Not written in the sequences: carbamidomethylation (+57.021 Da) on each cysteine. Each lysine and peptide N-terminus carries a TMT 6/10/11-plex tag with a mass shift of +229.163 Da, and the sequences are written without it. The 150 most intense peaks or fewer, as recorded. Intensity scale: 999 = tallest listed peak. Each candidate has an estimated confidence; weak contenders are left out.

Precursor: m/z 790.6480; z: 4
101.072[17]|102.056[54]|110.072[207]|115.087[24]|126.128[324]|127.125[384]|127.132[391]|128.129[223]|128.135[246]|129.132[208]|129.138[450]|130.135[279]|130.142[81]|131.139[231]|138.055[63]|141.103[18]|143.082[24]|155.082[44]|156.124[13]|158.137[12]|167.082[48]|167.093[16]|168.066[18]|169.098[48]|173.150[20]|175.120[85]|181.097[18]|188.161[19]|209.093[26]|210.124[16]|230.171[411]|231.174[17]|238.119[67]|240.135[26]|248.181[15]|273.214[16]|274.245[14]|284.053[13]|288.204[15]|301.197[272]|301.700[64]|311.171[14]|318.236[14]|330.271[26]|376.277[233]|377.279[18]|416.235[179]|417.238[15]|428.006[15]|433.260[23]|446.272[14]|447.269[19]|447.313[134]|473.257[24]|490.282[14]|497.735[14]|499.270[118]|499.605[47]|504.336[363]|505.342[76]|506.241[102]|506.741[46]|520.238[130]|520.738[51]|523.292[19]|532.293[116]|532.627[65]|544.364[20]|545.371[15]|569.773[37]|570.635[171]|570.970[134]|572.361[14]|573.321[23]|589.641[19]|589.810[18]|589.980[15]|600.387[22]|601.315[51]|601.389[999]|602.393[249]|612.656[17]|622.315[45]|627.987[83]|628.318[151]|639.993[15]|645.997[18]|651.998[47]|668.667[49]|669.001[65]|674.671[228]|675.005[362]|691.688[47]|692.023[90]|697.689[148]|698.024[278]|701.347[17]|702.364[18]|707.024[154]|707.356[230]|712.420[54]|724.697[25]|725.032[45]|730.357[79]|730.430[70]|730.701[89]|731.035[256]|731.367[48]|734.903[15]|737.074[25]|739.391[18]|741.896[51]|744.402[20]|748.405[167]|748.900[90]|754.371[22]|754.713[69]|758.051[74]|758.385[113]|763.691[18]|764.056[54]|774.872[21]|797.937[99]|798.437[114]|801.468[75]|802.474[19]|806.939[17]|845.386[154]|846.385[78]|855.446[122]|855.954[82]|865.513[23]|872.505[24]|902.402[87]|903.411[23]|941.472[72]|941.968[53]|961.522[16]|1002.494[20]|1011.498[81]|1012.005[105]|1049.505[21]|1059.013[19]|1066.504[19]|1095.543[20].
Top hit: NEY[+79.9663]QGGAFVEIFS[+79.9663]AQGKNPGAK
ID confidence: probable, 90%
Calculated monoisotopic mass: 3158.5448 Da | Share of listed intensity explained: 47% | Cleavages seen: 6 of 21 | Protein match: Protein CFAP20DC (Cfap20dc, Q6P2K3) | Position in protein: 4-25 | Organism: Mus musculus
Peak assignments: y1 = 376.277, y2 = 447.313, y3 = 504.336, y4 = 601.389, y4^2+ = 301.197, y10^2+ = 748.405, y10^3+ = 499.270, b2 = 473.257, imm. Q = 101.072, imm. E = 102.056, cleaved tag = 230.171, tag reporter = 126.128, tag reporter = 127.125, tag reporter = 127.132, tag reporter = 128.129, tag reporter = 128.135, tag reporter = 129.132, tag reporter = 129.138, tag reporter = 130.135, tag reporter = 130.142, tag reporter = 131.139, cleaved tag isotope = 231.174, y4^2+ isotope = 301.700, y1 isotope = 377.279, y10^3+ isotope = 499.605, y3 isotope = 505.342, y4 isotope = 602.393, y10^2+ isotope = 748.900

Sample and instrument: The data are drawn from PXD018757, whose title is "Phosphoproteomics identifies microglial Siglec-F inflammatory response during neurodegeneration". The sample originates from Mus musculus. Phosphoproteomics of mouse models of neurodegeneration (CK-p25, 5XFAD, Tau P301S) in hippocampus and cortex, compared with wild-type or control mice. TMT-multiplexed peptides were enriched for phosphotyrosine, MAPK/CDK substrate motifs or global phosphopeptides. Urea lysis, trypsin digestion, TMT 6/10-plex labelling, pTyr IP plus IMAC, pSer/pThr motif IP, high-pH fractionation, Fe-NTA; nanoLC-MS/MS on Q Exactive Plus/HF-X Orbitrap, HCD. Recorded for this sample: method: TMT labelled, phosphopeptide enrichment, LC-MS/MS. For digestion, trypsin was used. Ions fragmented via HCD.